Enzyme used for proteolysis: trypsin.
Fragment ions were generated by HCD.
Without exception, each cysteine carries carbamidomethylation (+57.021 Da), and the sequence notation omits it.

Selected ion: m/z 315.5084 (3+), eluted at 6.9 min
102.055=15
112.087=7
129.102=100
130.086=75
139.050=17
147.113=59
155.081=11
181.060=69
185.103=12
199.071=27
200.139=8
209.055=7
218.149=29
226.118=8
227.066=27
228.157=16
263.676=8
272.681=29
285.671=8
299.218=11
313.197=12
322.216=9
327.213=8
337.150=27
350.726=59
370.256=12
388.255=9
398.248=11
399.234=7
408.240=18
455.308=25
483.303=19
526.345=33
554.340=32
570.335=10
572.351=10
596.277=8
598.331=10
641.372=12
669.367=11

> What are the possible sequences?
EDGVRGLAK
ID confidence: 90%

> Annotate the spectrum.
102.055 a1, 112.087 imm R-NH3, 129.102 y1-H2O, 130.086 y1-NH3, 147.113 y1, 200.139 y2-H2O, 218.149 y2, 227.066 b2-H2O, 272.681 y5++, 313.197 GVR internal, 322.216 y6++, 327.213 RGL internal, 350.726 y7++, 388.255 y4, 398.248 RGLA internal, 399.234 y8-H2O++, 408.240 y8++, 596.277 b6-H2O

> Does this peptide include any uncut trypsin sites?
Missed after R5; count 1.

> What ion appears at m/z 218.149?
m/z 218.149 corresponds to y2, i.e. the last 2 residues (AK), charge 1+.